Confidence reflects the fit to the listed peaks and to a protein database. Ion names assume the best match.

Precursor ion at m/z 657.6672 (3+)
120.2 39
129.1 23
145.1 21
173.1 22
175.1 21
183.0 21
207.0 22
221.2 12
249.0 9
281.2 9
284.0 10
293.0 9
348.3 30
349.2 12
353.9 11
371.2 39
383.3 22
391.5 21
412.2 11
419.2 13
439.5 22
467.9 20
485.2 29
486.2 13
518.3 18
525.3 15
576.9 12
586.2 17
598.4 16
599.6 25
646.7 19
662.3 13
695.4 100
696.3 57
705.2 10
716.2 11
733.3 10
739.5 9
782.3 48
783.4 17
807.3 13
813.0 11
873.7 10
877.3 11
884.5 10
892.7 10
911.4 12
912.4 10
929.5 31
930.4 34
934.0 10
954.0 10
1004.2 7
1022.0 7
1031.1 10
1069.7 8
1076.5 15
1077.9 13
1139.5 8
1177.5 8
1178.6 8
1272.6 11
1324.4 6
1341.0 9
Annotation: 175.1 y1 +R | 371.2 y3 +PV | 485.2 y4 +N | 598.4 y5 +L | 695.4 y6 +P | 348.3 y6²⁺ | 782.3 y7 +S | 929.5 y8 +F | 1076.5 y9 +F | 1177.5 y10 +T | 173.1 b2 +AT | 518.3 b5 +ETD | 284.0 b3-H2O | 586.2 b10-H2O²⁺ | 145.1 a2 | 120.2 imm F | 486.2 y4 13C | 696.3 y6 13C | 783.4 y7 13C
Best hit: ATETDIYTFFSPLNPVR (confidence 99%)
Modified residues: none
Elemental formula: C91H135N21O28
Share of listed intensity explained: 48%
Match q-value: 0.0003
Residues whose order the peaks leave open: A1-T2, E3-D5, I6-Y7, P15-V16

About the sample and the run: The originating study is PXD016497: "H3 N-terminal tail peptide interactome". The sample derives from Xenopus laevis. Sample conditions: material: egg extract; extract: biotinylated H3.3 N-terminal tail peptide pull-down, streptavidin beads. The enzyme used for digestion was trypsin. Instrument: Orbitrap Fusion, HCD. MS2 resolution: low (0.5 m/z tolerance).